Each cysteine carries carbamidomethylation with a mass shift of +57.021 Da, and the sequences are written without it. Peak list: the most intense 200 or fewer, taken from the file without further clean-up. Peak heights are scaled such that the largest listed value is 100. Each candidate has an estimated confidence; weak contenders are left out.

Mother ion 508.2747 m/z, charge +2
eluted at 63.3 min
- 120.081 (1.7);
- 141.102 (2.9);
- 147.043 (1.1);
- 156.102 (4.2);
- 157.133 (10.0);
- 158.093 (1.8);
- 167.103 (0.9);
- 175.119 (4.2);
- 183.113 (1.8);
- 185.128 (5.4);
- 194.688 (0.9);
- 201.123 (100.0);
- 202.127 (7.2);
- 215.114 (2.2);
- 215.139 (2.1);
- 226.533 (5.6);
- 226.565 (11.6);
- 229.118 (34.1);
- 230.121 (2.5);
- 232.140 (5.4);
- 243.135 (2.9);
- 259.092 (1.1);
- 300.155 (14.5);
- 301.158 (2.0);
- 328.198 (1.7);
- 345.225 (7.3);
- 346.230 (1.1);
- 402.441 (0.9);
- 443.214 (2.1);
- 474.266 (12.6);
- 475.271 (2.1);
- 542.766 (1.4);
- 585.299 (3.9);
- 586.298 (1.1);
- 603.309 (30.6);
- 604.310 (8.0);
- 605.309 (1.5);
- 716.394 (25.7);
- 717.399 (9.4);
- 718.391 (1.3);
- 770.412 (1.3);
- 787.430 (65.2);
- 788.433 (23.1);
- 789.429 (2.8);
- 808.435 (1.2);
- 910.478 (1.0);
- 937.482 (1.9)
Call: DIALEELGR
Match confidence: very strong, 99%
Mods: none | Formula: C43H74N12O16 | Explained intensity: 91% | Backbone bonds with an ion: 7 of 8 | Observed mass: 1014.535 Da | Specificity: one end was not made by the enzyme
Identified fragments:
157.133 int(IA-CO)
158.093 y1-NH3
175.119 y1
185.128 int(IA)
201.123 a2
202.127 a2 M+1
215.114 y2-NH3
215.139 int(LE-CO)
229.118 b2
230.121 b2 M+1
232.140 y2
243.135 int(LE)
259.092 int(EE)
300.155 b3
301.158 b3 M+1
328.198 y3-NH3
345.225 y3
346.230 y3 M+1
443.214 int(ALEE)
474.266 y4
475.271 y4 M+1
585.299 y5-H2O
586.298 y5-H2O M+1
603.309 y5
604.310 y5 M+1
605.309 y5 M+2
716.394 y6
717.399 y6 M+1
787.430 y7
788.433 y7 M+1
789.429 y7 M+2

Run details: Experimental condition: organism: Fervidobacterium sp; strain: DSM 21710; genome: CP126500. The protein sample was treated with trypsin for digestion. Spectra were acquired on Orbitrap Exploris 480.